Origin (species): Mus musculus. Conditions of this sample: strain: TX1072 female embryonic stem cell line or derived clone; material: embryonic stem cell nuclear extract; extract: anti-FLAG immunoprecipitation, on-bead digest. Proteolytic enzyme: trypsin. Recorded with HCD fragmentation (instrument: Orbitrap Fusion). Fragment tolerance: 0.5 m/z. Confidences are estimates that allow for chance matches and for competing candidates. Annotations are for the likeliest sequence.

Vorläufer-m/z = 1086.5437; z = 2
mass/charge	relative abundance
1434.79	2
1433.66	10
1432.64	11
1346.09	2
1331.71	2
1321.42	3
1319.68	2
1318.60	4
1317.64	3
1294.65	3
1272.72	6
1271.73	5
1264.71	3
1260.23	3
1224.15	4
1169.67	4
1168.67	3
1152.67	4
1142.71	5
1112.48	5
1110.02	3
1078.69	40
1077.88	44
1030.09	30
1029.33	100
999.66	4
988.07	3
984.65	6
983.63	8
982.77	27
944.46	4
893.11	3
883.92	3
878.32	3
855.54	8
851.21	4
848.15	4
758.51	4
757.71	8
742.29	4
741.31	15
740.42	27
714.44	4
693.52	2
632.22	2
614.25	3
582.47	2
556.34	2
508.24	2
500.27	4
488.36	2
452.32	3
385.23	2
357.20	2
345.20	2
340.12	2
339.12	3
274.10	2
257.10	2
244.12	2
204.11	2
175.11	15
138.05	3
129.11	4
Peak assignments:
y1: 175.11
y3: 345.20
y4: 508.24
y6: 740.42
y7: 855.54
y9: 1112.48
y18 2+: 1029.33
b12: 1317.64
b13: 1432.64
parent-H2O 2+: 1077.88
y6 isotope: 741.31
b13 isotope: 1433.66
Call: DGTGVVEFVRKEDMTYAVR, almost certain, 99%
Calculated mass: 2171.0681 Da
Error: +2.2 ppm
Share of listed intensity explained: 48%
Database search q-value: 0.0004
Order not shown by the fragments: G2-R10, K11-E12, M14-T15, A17-V18